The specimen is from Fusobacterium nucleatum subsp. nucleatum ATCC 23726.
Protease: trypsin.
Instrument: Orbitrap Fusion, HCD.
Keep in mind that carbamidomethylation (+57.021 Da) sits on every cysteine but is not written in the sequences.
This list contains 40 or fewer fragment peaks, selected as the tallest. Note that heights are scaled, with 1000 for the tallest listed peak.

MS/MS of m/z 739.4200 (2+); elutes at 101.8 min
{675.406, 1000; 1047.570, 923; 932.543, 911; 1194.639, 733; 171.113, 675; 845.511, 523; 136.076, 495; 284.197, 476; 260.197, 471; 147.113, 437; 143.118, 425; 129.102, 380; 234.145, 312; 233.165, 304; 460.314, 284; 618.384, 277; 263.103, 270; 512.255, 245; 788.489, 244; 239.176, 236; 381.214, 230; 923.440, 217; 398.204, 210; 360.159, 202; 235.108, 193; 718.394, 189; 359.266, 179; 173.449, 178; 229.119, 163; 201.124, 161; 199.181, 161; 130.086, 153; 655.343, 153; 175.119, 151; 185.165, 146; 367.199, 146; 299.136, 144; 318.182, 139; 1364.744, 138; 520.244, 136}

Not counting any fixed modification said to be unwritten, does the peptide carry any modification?
No modifications to list.

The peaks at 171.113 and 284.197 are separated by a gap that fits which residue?
A gap of 113.084 fits leucine or isoleucine (L/I), residue mass 113.084.

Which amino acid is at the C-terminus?
The residue is lysine (K).

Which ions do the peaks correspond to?
147.113: y1
260.197: y2
359.266: y3
460.314: y4
618.384: y6
675.406: y7
788.489: y8
845.511: y9
932.543: y10
1047.570: y11
1194.639: y12
1364.744: y14
171.113: b2
284.197: b3
129.102: y1-H2O
130.086: y1-NH3
143.118: a2
201.124: internal TV
235.108: internal FD-CO
263.103: internal FD
318.182: internal GIF

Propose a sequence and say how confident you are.
IGIFDSGLGGTTVLK
Confidence in the match: 99%
Alternatives: none

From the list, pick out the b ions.
b2 and b3.

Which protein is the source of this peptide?
Glutamate racemase (murI, Q8REE6), residues 8 to 22.